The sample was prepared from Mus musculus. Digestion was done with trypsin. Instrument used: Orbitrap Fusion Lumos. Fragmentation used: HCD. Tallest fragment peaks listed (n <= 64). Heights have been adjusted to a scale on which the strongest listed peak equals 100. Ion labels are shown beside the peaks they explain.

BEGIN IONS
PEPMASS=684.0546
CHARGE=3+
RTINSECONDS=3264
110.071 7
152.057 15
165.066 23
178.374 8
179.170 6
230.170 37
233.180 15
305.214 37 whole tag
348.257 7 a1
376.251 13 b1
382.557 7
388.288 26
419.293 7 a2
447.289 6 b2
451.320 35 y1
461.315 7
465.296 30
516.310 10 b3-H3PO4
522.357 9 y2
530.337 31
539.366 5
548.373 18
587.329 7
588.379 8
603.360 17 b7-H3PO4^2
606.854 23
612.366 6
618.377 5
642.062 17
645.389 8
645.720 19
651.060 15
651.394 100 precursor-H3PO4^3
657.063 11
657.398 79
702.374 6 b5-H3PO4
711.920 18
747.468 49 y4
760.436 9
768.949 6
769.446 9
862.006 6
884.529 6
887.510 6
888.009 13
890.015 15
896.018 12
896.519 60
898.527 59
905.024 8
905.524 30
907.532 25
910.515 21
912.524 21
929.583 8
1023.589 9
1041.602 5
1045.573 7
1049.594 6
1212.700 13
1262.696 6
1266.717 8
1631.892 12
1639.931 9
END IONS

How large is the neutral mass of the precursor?
2049.142 Da = 3 × (m/z − 1.00728).

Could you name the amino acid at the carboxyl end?
K, lysine.

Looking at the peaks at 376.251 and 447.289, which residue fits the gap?
Observed difference: 71.038. Matching residue: alanine (A). Residue mass: 71.037.

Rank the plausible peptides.
[+304.2071]-AAS[+79.9663]GEAK[+304.2071]PQAK[+304.2071] - 98%

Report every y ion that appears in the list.
y1, y2 and y4.

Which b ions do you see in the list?
b1 and b2.

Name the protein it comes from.
Histone H1.2 (H1-2, P15864), residues 111 to 121.